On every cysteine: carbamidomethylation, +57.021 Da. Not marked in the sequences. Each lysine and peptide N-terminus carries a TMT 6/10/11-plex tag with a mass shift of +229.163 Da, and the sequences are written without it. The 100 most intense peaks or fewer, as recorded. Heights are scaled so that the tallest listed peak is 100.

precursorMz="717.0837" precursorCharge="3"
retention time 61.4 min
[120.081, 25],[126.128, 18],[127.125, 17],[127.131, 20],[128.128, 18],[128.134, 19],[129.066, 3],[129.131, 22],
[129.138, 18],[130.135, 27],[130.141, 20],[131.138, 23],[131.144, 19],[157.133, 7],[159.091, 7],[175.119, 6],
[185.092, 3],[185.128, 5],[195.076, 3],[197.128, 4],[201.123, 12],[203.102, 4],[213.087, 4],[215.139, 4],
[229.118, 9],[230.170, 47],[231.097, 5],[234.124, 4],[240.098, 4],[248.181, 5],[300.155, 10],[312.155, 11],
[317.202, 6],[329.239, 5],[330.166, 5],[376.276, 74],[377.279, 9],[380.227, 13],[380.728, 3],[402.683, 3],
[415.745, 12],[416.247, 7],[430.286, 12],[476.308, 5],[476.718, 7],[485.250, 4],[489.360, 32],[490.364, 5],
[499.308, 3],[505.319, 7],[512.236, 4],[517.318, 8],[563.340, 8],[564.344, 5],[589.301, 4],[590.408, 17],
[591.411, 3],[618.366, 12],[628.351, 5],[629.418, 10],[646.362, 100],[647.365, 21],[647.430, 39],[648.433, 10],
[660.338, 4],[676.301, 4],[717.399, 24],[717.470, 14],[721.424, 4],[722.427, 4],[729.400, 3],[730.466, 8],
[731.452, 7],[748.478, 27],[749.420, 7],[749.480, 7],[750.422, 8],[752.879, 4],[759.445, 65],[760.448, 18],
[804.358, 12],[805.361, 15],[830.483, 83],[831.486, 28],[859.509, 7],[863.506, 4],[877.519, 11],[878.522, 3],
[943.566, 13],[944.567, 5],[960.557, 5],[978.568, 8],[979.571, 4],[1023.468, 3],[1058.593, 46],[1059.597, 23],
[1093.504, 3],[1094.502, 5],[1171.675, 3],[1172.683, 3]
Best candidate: SLSEIAIDLTETGTLK 99%
Molecular formula: C89[13C]8H167N19[15N]2O32
Theoretical neutral mass: 2148.2295 Da
Mass error: -0.1 ppm
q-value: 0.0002
Observed mass: 2148.229 Da
Order not shown by the fragments: none
Identified fragments: tag reporter (126.128) | tag reporter (127.125) | tag reporter (127.131) | tag reporter (128.128) | tag reporter (128.134) | tag reporter (129.131) | tag reporter (129.138) | tag reporter (130.135) | tag reporter (130.141) | tag reporter (131.138) | tag reporter (131.144) | int(IA-CO) (157.133) | int(IA) (185.128) | int(LT-H2O) (197.128) | int(LS) (201.123) | int(TE-CO) (203.102) | int(TE-H2O) (213.087) | int(LT) (215.139) | int(ID) (229.118) | whole tag (230.170) | int(TE) (231.097) | int(AID) (300.155) | int(LSE-H2O) (312.155) | b1 (317.202) | int(LSE) (330.166) | y1 (376.276) | y1 iso1 (377.279) | b2 (430.286) | y2 (489.360) | y2 iso1 (490.364) | b3-H2O (499.308) | b3 (517.318) | y3 (590.408) | y3 iso1 (591.411) | a4 (618.366) | b4-H2O (628.351) | y4-H2O (629.418) | b4 (646.362) | b4 iso1 (647.365) | y4 (647.430) | y4 iso1 (648.433) | y5-H2O (730.466) | y5-NH3 (731.452) | y5 (748.478) | y5 iso1 (749.480) | b5 (759.445) | b5 iso1 (760.448) | b6 (830.483) | b6 iso1 (831.486) | y6-H2O (859.509) | y6 (877.519) | y6 iso1 (878.522) | b7 (943.566) | b7 iso1 (944.567) | y7-H2O (960.557) | y7 (978.568) | y7 iso1 (979.571) | b8 (1058.593) | b8 iso1 (1059.597) | b9 (1171.675) | b9 iso1 (1172.683)

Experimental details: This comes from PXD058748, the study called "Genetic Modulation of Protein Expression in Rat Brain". Source species: Rattus norvegicus. Sample conditions: material: whole brain. The protease here was trypsin. These are HCD spectra acquired on Orbitrap Fusion.